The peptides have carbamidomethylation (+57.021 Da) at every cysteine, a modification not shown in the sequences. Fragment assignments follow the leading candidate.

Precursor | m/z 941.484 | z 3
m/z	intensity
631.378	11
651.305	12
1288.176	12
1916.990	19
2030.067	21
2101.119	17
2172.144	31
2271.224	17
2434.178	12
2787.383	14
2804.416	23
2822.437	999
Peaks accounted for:
y5 631.378
y16 1916.990
y17 2030.067
y18 2101.119
y19 2172.144
y20 2271.224
b6 651.305
b22 2434.178
parent 2822.437
Rank 1: FTTSDVAAIETDK(+86.04)EGVQNAKEILTR
Probability correct: 20%
Close rivals: FTTSDVAAIETDKEGVQNAK(+86.04)EILTR (confidence 15%)
Precursor neutral mass: 2821.430 Da

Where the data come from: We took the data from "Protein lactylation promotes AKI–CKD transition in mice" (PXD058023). Sample organism: Mus musculus. The peptides come from proteins digested with trypsin. The instrument was timsTOF Pro. Fragments with a clear isotope pattern were recalculated as singly charged ions.